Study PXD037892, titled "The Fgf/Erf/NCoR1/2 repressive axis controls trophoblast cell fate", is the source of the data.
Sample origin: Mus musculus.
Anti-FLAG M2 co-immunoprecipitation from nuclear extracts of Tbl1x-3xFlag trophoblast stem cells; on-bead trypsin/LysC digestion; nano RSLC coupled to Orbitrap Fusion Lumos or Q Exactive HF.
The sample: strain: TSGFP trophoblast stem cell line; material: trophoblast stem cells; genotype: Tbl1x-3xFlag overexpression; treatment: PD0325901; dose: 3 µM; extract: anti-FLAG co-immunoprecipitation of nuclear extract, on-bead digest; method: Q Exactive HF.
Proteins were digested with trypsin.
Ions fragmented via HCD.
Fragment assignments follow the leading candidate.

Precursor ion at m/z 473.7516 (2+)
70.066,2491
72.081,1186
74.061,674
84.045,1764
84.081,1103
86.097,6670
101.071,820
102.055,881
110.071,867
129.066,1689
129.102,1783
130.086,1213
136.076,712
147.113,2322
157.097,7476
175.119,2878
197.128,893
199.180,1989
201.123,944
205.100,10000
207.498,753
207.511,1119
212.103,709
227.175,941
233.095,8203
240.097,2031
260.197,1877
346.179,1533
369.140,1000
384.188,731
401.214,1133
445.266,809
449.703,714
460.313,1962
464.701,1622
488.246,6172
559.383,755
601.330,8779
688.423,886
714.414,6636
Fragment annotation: y1 (175.119) | y3 (401.214) | y4 (488.246) | y5 (601.330) | y6 (714.414) | b2 (233.095) | b3 (346.179) | y3-NH3 (384.188) | a1 (74.061) | a2 (205.100) | II-CO internal (199.180) | IS internal (201.123) | II internal (227.175) | immonium P (70.066) | immonium E-H2O (84.045) | immonium L/I (86.097) | immonium E (102.055)
Call: TMIISPER - strong, 90%
Formula: C40H71N11O13S
Theoretical neutral mass: 945.4954 Da
Bond coverage: 5 of 7
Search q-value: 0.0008
Protein match: Splicing factor 3B subunit 1 (Sf3b1, Q99NB9)
Organism: Mus musculus